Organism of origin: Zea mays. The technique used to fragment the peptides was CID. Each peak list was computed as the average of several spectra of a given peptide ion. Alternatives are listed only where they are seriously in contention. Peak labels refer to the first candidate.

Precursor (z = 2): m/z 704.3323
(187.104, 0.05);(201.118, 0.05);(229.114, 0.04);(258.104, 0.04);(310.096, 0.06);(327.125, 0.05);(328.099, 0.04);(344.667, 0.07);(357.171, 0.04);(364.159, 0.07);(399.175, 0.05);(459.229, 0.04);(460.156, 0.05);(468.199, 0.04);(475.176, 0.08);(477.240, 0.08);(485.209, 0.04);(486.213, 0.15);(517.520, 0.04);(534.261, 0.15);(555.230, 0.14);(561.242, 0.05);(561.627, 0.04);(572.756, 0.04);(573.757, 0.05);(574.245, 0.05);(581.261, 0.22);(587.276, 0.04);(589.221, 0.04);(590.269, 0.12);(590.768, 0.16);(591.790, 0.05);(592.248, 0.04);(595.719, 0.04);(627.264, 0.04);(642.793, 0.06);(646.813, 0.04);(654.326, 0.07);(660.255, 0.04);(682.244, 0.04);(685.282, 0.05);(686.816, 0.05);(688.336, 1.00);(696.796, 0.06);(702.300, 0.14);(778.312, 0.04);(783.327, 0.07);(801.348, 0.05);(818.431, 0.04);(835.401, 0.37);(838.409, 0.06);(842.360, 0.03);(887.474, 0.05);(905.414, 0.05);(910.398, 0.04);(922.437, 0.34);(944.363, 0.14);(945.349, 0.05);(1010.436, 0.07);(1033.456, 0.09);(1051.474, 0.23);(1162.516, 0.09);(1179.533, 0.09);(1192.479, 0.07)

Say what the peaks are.
y3 +C[Carbamidomethyl]GK: 364.159
y4 +L: 477.240
y5 +G: 534.261
y7 +PG: 688.336
y7 2+: 344.667
y8 +F: 835.401
y9 +S: 922.437
y10 +E: 1051.474
y11 +Q: 1179.533
y11 2+: 590.269
y12 2+ +I: 646.813
b2 +DI: 229.114
b3 +Q: 357.171
b4 +E: 486.213
y2-NH3: 187.104
y4-H2O: 459.229
y9-NH3: 905.414
y10-H2O: 1033.456
y11-NH3: 1162.516
y11-H2O 2+: 581.261
b4-H2O: 468.199
b5-H2O: 555.230
b6-H2O: 702.300
a2: 201.118
int(QE): 258.104
int(PGGLC[Carbamidomethyl]): 485.209
y11 2+ M+1: 590.768

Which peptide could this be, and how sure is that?
DIQESFPGGLC[Carbamidomethyl]GK
Probability: 0.99
Other possibilities: none in contention

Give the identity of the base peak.
m/z 688.336 is y7: the last 7 residues (PGGLCGK), charge 1+.